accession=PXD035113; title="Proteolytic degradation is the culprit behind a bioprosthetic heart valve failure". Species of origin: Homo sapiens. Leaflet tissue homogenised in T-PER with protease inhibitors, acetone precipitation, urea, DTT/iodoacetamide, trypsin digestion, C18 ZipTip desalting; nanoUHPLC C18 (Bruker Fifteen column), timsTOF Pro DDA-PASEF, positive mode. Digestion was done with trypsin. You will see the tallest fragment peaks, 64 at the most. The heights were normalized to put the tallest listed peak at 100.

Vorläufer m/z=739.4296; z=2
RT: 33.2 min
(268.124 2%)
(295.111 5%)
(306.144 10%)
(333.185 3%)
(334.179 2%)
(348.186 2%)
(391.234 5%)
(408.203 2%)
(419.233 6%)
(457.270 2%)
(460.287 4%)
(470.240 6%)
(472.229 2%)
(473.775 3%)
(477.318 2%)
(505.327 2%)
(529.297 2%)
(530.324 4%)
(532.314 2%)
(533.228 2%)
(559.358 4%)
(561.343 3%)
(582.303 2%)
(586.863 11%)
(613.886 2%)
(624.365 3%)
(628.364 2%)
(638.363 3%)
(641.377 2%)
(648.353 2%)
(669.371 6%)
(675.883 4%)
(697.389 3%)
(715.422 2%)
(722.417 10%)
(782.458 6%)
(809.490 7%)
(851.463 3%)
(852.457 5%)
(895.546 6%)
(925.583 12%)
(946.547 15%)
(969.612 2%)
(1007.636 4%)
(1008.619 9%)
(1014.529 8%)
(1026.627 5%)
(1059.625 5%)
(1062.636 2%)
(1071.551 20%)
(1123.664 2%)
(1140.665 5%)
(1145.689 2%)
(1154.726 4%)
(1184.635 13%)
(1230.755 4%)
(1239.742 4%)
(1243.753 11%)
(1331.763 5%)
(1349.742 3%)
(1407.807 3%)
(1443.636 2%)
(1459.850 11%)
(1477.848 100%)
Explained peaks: 306.144 [b3], 391.234 [a4], 419.233 [b4], 470.240 [y4], 473.775 [y8^2+], 477.318 [int(LLHL)], 530.324 [y9^2+], 532.314 [b5], 586.863 [y10^2+], 641.377 [a6], 669.371 [b6], 782.458 [b7], 809.490 [y7], 895.546 [b8], 946.547 [y8], 1008.619 [b9], 1059.625 [y9], 1145.689 [b10], 1154.726 [y10-H2O], 1243.753 [y11], 1331.763 [b12], 1477.848 [p]
Proposed peptides:
  AYALLHLLLHEGK, 0.99
Modified residues: none
Chemical formula: C70H112N18O17
Calculated monoisotopic mass: 1476.8453 Da
Explained intensity: 56%
Bonds covered: 10 of 12
Neutral mass: 1476.845 Da
Stretches of unproven order: A1-Y2, E11-G12